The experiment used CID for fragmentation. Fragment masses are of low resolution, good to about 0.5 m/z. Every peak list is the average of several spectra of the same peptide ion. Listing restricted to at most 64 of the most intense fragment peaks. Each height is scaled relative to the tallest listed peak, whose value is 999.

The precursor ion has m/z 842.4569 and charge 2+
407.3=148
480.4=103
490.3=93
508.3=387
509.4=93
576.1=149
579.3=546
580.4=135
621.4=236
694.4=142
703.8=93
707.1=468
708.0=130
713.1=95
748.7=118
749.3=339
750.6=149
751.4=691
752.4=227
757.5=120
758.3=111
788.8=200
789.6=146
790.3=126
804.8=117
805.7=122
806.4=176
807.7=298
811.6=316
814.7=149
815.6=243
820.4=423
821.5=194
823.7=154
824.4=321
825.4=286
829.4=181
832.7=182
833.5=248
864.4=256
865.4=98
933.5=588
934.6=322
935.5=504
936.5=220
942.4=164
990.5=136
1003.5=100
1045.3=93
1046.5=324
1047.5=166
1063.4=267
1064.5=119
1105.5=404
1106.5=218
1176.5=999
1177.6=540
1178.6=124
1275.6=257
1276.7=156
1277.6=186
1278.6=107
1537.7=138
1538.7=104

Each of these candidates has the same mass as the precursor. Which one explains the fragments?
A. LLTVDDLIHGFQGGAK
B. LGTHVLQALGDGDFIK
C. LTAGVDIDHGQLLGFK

B fits best.

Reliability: 99%
Ions assigned: y11 = 1176.5; y7 = 751.4; b9 = 933.5; y5 = 579.3; y11 13C = 1177.6; y9 = 935.5; y13++ = 707.1; b8 = 820.4; b11 = 1105.5; b5 = 508.3; b7 = 749.3; b9 13C = 934.6; y10 = 1063.4; y12 = 1275.6; y8 = 864.4; p-H2O++ = 833.5; b6 = 621.4; y7 13C = 752.4; y9 13C = 936.5; b11 13C = 1106.5; b8 13C = 821.5; b13 = 1277.6; y12 13C = 1276.7; y3 = 407.3; y6 = 694.4; b15 = 1537.7; b10 = 990.5; y5 13C = 580.4; y14++ = 757.5; y10 13C = 1064.5; b13 13C = 1278.6; b15 13C = 1538.7; y8 13C = 865.4; b5 13C = 509.4; b5-H2O = 490.3